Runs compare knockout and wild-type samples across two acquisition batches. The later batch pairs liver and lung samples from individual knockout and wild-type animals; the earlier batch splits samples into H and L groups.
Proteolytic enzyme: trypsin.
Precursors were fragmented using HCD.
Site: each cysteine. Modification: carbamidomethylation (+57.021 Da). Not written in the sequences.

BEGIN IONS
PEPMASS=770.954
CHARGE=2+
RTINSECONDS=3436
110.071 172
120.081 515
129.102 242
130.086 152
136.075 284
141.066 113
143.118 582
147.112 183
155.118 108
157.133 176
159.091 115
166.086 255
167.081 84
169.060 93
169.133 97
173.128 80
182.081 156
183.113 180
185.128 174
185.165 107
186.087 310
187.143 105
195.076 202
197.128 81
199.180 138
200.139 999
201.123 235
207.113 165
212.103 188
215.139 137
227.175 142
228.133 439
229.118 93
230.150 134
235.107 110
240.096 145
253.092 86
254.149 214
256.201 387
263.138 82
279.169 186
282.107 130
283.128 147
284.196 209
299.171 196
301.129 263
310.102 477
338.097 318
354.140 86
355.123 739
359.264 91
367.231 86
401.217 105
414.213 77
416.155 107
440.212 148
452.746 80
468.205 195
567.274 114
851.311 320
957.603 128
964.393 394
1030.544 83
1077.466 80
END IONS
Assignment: unidentified